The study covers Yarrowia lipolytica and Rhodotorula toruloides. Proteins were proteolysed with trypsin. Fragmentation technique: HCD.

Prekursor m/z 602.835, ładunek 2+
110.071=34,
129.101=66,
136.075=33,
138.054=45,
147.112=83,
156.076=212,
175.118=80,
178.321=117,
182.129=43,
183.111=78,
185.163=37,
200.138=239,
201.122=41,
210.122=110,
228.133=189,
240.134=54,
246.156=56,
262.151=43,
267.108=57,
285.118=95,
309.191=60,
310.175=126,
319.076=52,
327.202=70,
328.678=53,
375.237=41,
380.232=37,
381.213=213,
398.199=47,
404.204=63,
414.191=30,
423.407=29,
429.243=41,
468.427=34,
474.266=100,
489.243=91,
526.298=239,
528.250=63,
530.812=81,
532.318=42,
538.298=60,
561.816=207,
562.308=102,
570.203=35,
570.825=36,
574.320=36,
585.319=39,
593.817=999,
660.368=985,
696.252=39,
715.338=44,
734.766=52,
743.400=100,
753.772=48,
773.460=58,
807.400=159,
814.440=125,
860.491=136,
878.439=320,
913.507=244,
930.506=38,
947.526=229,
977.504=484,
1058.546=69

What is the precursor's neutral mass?
Subtract 1.00728 from the m/z and multiply the result by 2: 1203.655 Da.

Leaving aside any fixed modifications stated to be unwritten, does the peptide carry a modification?
Modifications to report: none.

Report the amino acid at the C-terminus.
K, that is, lysine.

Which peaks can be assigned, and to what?
y1-H2O 129.101
y1 147.112
b3-H2O 240.134
b5-H2O 414.191
y8 2+ 474.266
y9 2+ 530.812
y4 532.318
y10 2+ 574.320
y5 660.368
y6 773.460
y7 860.491
b9 930.506
y8 947.526
b10 1058.546

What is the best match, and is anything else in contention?
#1 GSLSSIQRTQK | confident